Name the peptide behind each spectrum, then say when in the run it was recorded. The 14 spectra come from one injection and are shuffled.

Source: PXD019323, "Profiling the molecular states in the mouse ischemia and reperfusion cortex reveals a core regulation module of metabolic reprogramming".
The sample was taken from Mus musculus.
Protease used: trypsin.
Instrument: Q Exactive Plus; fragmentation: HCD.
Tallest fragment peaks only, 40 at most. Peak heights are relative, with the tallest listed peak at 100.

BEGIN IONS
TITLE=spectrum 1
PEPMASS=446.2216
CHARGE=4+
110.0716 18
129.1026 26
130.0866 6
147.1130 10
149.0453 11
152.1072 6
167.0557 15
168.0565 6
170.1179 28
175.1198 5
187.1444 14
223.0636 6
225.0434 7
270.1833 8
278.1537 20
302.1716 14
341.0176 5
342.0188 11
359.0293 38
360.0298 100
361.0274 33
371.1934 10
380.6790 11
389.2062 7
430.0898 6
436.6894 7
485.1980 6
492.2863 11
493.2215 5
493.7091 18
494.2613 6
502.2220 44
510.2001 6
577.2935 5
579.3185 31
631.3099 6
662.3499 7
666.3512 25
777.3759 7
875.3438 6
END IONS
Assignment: KNNHHEENISSK(+86.04)MK
Conf.: probable, 90%
Assigned peaks: y1 (147.1130); y2 (278.1537); y3 (492.2863); y4 (579.3185); y5 (666.3512); b5 (631.3099); b6^2 (380.6790); b8^2 (502.2220); y1-18 (129.1026); y1-17 (130.0866); b7-17^2 (436.6894); b8-18^2 (493.2215); b8-17^2 (493.7091); SSK(+86.04)-18 internal (371.1934); SSK(+86.04) internal (389.2062); imm(H) (110.0716)
RT: 6.8 min

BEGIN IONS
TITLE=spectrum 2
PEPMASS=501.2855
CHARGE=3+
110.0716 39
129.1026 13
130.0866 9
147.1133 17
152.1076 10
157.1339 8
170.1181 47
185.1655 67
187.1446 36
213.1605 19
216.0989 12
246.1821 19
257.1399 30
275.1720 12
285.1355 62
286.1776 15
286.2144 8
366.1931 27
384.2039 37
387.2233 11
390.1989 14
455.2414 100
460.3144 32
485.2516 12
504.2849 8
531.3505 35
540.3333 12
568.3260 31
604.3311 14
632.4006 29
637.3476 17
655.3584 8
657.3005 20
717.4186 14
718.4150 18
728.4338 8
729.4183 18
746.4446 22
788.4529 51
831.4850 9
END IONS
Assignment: HFVALSTNTAK(+86.04)VK
Conf.: probable, 90%
Assigned peaks: y1 (147.1133); y2 (246.1821); y3 (460.3144); y4 (531.3505); y5 (632.4006); y6 (746.4446); b2 (285.1355); b3 (384.2039); b4 (455.2414); b5 (568.3260); b6 (655.3584); y1-18 (129.1026); y1-17 (130.0866); y6-18 (728.4338); y6-17 (729.4183); b3-18 (366.1931); b6-18 (637.3476); a2 (257.1399); a5 (540.3333); TN internal (216.0989); AK(+86.04) internal (286.1776); TAK(+86.04) internal (387.2233); imm(H) (110.0716)
RT: 19.3 min

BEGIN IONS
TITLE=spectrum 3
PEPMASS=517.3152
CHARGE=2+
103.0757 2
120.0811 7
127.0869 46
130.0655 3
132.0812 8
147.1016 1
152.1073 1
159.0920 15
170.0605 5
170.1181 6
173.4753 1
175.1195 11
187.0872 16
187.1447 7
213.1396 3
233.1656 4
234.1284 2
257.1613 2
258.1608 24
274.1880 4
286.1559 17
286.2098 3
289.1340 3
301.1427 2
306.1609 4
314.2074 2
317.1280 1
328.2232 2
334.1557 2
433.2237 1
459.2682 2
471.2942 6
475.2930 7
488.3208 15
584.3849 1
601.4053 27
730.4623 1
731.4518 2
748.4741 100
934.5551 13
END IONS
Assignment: VWFIK(+86.04)VR
Conf.: probable, 90%
Assigned peaks: y1 (175.1195); y2 (274.1880); y3 (488.3208); y4 (601.4053); y5 (748.4741); y6 (934.5551); b2 (286.1559); b3 (433.2237); y2-17 (257.1613); y3-17 (471.2942); y5-17 (731.4518); y6-17^2 (459.2682); a2 (258.1608); WF-28 internal (306.1609); K(+86.04)V internal (314.2074); IK(+86.04) internal (328.2232); WF internal (334.1557); FIK(+86.04) internal (475.2930); imm(F) (120.0811); imm(W) (159.0920)
RT: 37.0 min

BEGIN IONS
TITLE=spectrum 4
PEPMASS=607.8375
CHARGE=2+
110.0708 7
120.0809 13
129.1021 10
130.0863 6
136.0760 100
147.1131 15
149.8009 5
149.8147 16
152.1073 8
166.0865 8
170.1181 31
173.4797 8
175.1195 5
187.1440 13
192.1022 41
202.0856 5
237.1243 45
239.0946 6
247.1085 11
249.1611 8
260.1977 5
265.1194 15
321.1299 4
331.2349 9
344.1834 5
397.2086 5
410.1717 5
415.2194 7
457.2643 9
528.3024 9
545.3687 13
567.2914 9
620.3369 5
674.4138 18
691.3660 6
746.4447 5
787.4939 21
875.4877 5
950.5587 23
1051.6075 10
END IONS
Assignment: YTYLEK(+86.04)AIK
Conf.: probable, 90%
Assigned peaks: y1 (147.1131); y2 (260.1977); y3 (331.2349); y4 (545.3687); y5 (674.4138); y6 (787.4939); y7 (950.5587); y8 (1051.6075); b2 (265.1194); y1-18 (129.1021); y1-17 (130.0863); b2-18 (247.1085); b3-18 (410.1717); a2 (237.1243); EK(+86.04) internal (344.1834); EK(+86.04)A-18 internal (397.2086); EK(+86.04)A internal (415.2194); LEK(+86.04) internal (457.2643); LEK(+86.04)A internal (528.3024); imm(Y) (136.0760)
RT: 26.3 min

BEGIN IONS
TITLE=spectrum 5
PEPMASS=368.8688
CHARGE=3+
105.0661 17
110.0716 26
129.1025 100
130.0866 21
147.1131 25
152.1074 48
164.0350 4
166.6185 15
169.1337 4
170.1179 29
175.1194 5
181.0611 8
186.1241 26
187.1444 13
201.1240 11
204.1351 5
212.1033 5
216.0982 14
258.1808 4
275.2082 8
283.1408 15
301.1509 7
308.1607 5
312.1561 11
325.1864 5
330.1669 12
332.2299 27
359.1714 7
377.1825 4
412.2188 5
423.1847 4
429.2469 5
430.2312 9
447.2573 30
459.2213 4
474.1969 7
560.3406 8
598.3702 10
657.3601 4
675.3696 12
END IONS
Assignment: SQK(+86.04)DIDGKK
Conf.: probable, 90%
Assigned peaks: y1 (147.1131); y2 (275.2082); y3 (332.2299); y3^2 (166.6185); y4 (447.2573); y5 (560.3406); y6 (675.3696); b2 (216.0982); b3 (430.2312); y1-18 (129.1025); y1-17 (130.0866); y2-17 (258.1808); y4-18 (429.2469); y6-18 (657.3601); b3-18 (412.2188); DGK internal (301.1509)
RT: 5.9 min

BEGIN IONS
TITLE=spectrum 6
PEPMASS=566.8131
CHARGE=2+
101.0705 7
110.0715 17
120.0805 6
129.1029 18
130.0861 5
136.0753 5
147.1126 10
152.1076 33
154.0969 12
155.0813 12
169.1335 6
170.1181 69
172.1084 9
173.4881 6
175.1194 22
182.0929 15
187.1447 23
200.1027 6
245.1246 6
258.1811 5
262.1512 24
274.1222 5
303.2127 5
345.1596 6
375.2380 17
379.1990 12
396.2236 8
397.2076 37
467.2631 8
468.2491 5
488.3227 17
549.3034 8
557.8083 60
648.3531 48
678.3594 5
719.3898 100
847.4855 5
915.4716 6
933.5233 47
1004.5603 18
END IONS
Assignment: QAK(+86.04)AC(+57.02)LISR
Conf.: probable, 90%
Assigned peaks: y1 (175.1194); y2 (262.1512); y3 (375.2380); y4 (488.3227); y5 (648.3531); y6 (719.3898); y7 (933.5233); y7^2 (467.2631); y8 (1004.5603); b2 (200.1027); y2-17 (245.1246); b2-18 (182.0929); b3-18 (396.2236); b3-17 (397.2076); b4-17 (468.2491); a1 (101.0705); a2 (172.1084); parent-18^2 (557.8083); C(+57.02)L internal (274.1222); AC(+57.02)L internal (345.1596)
RT: 17.0 min

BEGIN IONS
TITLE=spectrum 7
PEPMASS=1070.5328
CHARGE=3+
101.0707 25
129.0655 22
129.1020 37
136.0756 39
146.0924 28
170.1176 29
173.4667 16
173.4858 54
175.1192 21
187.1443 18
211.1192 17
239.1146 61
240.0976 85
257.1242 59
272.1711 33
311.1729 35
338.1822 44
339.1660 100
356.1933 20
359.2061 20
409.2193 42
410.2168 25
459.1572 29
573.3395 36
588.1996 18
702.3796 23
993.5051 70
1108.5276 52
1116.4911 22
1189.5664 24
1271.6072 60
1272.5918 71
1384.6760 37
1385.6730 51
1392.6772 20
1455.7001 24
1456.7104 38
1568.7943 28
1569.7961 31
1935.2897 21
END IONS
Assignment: QQVAPMDDETGKELVLALYDYQEK(+86.04)SPR
Conf.: probable, 90%
Assigned peaks: y1 (175.1192); y2 (272.1711); y3 (359.2061); y4 (573.3395); y5 (702.3796); y7 (993.5051); y8 (1108.5276); y9 (1271.6072); y10 (1384.6760); y11 (1455.7001); y12 (1568.7943); b2 (257.1242); b3 (356.1933); b2-18 (239.1146); b2-17 (240.0976); b3-18 (338.1822); b3-17 (339.1660); b4-18 (409.2193); a1 (101.0707); PMDD internal (459.1572); PMDDE internal (588.1996); imm(Y) (136.0756); y10 iso1 (1385.6730); y11 iso1 (1456.7104); y12 iso1 (1569.7961)
RT: 44.9 min

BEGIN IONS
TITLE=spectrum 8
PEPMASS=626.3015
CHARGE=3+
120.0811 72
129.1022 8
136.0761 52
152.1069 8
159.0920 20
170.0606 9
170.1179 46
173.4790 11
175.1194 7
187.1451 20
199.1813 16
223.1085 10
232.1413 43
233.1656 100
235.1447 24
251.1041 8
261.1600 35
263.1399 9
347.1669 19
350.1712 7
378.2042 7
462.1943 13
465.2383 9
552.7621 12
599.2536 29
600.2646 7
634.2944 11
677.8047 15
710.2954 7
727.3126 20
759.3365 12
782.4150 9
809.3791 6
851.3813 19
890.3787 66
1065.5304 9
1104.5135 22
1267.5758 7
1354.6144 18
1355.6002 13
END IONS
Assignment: FIVYSYK(+86.04)YQHDDGR
Conf.: probable, 90%
Assigned peaks: y1 (175.1194); y2 (232.1413); y3 (347.1669); y4 (462.1943); y5 (599.2536); y6 (727.3126); y7 (890.3787); y8 (1104.5135); y8^2 (552.7621); y9 (1267.5758); y9^2 (634.2944); y10 (1354.6144); y10^2 (677.8047); y11^2 (759.3365); b2 (261.1600); y6-17 (710.2954); a2 (233.1656); YS-28 internal (223.1085); VY-28 internal (235.1447); YS internal (251.1041); VY internal (263.1399); VYS internal (350.1712); YK(+86.04) internal (378.2042); SYK(+86.04) internal (465.2383); imm(F) (120.0811); imm(Y) (136.0761)
RT: 24.9 min

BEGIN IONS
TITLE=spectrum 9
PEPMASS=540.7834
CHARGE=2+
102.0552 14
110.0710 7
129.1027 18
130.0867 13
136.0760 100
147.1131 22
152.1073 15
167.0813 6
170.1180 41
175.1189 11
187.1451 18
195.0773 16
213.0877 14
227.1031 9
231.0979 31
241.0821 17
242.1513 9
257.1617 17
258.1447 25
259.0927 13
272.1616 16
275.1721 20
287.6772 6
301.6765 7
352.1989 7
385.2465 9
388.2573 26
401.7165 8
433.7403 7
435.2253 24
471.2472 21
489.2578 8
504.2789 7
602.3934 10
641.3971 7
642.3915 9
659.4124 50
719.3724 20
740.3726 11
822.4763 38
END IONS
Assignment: EEYGK(+86.04)LQK
Conf.: probable, 90%
Assigned peaks: y1 (147.1131); y2 (275.1721); y3 (388.2573); y4 (602.3934); y5 (659.4124); y6 (822.4763); b2 (259.0927); y1-18 (129.1027); y1-17 (130.0867); y2-18 (257.1617); y2-17 (258.1447); y5-17 (642.3915); b2-18 (241.0821); a1 (102.0552); a2 (231.0979); LQ internal (242.1513); GK(+86.04) internal (272.1616); GK(+86.04)L internal (385.2465); YGK(+86.04) internal (435.2253); imm(Y) (136.0760)
RT: 12.3 min

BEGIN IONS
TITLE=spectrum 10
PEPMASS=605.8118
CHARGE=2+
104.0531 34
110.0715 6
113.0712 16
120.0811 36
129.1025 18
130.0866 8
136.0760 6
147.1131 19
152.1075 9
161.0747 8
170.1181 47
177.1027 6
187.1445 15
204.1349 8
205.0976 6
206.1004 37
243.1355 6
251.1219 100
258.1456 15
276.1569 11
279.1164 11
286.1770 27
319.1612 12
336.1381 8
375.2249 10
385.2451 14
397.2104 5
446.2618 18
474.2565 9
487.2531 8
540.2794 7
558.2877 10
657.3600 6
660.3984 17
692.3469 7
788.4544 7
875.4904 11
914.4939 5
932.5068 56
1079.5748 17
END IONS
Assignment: MFGSQK(+86.04)AVEK
Conf.: probable, 90%
Assigned peaks: y1 (147.1131); y2 (276.1569); y3 (375.2249); y4 (446.2618); y5 (660.3984); y6 (788.4544); y7 (875.4904); y8 (932.5068); y9 (1079.5748); b2 (279.1164); b3 (336.1381); y1-18 (129.1025); y1-17 (130.0866); y2-18 (258.1456); y8-18 (914.4939); a2 (251.1219); FG-28 internal (177.1027); FG internal (205.0976); K(+86.04)A internal (286.1770); K(+86.04)AV internal (385.2451); GSQK(+86.04) internal (487.2531); imm(M) (104.0531); imm(F) (120.0811)
RT: 16.4 min

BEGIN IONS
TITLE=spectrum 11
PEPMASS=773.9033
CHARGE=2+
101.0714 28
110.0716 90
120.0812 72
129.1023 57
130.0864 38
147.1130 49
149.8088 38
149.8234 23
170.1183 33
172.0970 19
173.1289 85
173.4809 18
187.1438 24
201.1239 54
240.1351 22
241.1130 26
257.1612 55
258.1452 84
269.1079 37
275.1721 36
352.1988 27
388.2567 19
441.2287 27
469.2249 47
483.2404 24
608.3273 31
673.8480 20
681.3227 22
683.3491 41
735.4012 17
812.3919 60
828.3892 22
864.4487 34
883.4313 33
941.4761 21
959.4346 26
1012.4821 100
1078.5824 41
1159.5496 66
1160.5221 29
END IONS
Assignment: TVMHK(+86.04)EAEFLQK
Conf.: probable, 90%
Assigned peaks: y1 (147.1130); y2 (275.1721); y3 (388.2567); y6 (735.4012); y7 (864.4487); y8 (1078.5824); y9^2 (608.3273); y10^2 (673.8480); b2 (201.1239); b4 (469.2249); b5 (683.3491); b6 (812.3919); b7 (883.4313); b8 (1012.4821); b9 (1159.5496); y1-18 (129.1023); y1-17 (130.0864); y2-18 (257.1612); y2-17 (258.1452); a2 (173.1289); a4 (441.2287); MH-28 internal (241.1130); MH internal (269.1079); HK(+86.04) internal (352.1988); MHK(+86.04) internal (483.2404); imm(Q) (101.0714); imm(H) (110.0716); imm(F) (120.0812)
RT: 21.6 min

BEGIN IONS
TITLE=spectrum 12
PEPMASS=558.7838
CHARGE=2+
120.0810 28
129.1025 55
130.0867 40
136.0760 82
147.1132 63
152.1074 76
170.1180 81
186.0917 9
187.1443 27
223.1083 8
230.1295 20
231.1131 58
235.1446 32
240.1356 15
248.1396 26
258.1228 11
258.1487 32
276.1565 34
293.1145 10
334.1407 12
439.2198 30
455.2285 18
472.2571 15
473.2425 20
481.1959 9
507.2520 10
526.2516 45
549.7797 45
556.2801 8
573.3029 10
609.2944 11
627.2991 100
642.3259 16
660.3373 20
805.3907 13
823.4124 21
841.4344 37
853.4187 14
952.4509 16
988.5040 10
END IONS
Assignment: QFK(+86.04)TSYEK
Conf.: probable, 90%
Assigned peaks: y1 (147.1132); y2 (276.1565); y3 (439.2198); y4 (526.2516); y5 (627.2991); y6 (841.4344); y7 (988.5040); y1-18 (129.1025); y1-17 (130.0867); y2-18 (258.1487); y5-18 (609.2944); b2-18 (258.1228); b3-18 (472.2571); b3-17 (473.2425); b4-18 (573.3029); b5-18 (660.3373); b7-18 (952.4509); a2 (248.1396); parent-18^2 (549.7797); YE internal (293.1145); TSYE internal (481.1959); imm(F) (120.0810); imm(Y) (136.0760)
RT: 12.6 min

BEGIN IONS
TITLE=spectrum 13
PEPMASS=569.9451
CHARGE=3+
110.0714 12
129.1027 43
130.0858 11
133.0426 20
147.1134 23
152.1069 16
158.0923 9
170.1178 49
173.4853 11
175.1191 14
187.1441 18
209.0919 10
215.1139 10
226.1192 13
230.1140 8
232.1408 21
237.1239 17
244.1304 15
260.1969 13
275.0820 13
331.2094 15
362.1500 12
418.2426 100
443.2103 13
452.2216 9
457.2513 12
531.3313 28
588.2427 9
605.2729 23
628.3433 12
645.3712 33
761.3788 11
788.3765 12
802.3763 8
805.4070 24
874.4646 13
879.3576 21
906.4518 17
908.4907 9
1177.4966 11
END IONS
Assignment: KDPSC(+57.02)K(+86.04)TC(+57.02)NISVGR
Conf.: probable, 90%
Assigned peaks: y1 (175.1191); y2 (232.1408); y3 (331.2094); y4 (418.2426); y5 (531.3313); y6 (645.3712); y7 (805.4070); y8 (906.4518); b2 (244.1304); b5 (588.2427); b6 (802.3763); b7^2 (452.2216); b9 (1177.4966); y1-17 (158.0923); y2-17 (215.1139); y6-17 (628.3433); y7-17 (788.3765); b2-18 (226.1192); b7-18^2 (443.2103); C(+57.02)N internal (275.0820); imm(C(cam)) (133.0426)
RT: 12.8 min

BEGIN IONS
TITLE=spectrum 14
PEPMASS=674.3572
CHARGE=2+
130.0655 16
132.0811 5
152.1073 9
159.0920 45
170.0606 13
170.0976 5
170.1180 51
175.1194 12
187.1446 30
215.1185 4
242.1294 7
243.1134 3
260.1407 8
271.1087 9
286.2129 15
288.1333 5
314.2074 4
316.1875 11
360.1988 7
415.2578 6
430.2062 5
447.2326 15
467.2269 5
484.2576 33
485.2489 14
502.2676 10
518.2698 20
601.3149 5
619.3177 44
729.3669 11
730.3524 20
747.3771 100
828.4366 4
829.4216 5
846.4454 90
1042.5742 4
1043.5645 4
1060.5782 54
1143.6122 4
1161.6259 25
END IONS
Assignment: WTK(+86.04)VQTASGQR
Conf.: probable, 90%
Assigned peaks: y1 (175.1194); y3 (360.1988); y4 (447.2326); y5 (518.2698); y6 (619.3177); y7 (747.3771); y8 (846.4454); y9 (1060.5782); y10 (1161.6259); b2 (288.1333); b3 (502.2676); y4-17 (430.2062); y7-18 (729.3669); y7-17 (730.3524); y8-18 (828.4366); y8-17 (829.4216); y9-18 (1042.5742); y10-18 (1143.6122); b3-18 (484.2576); a2 (260.1407); K(+86.04)V-28 internal (286.2129); K(+86.04)V internal (314.2074); TK(+86.04) internal (316.1875); TK(+86.04)V internal (415.2578); imm(W) (159.0920)
RT: 14.3 min